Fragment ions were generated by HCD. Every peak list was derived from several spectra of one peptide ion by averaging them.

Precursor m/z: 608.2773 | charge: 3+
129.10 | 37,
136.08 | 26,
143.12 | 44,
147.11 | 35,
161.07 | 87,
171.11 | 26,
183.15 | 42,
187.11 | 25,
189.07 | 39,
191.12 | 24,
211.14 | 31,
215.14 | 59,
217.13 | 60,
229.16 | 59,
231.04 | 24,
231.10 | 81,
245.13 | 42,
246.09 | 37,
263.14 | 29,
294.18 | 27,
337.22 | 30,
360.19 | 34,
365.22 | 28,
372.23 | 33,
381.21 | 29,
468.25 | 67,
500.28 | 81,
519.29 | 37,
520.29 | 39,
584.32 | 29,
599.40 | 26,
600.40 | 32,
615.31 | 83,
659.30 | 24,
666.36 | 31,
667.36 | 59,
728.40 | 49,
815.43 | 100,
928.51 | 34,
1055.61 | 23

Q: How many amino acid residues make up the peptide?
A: 14 amino acid residues.

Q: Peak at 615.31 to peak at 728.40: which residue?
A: With a residue mass of 113.08, leucine or isoleucine (L/I) matches the gap of 113.09.

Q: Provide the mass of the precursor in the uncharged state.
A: Result 1821.810 Da; calc: (m/z − 1.00728) × 3.

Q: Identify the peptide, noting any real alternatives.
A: GMGLQC(+305.07)LSLFSSFK
Estimated confidence: 0.99
Runners-up: none

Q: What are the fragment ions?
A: {"y1-H2O+": 129.10, "y1+": 147.11, "a2+": 161.07, "b2+": 189.07, "b3+": 246.09, "y2+": 294.18, "y3+": 381.21, "y4+": 468.25, "y5+": 615.31, "y6+": 728.40, "y7+": 815.43, "y8+": 928.51}

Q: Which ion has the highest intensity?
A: m/z 815.43 is assigned as y7+, that is, the last 7 residues (SLFSSFK), charge 1+.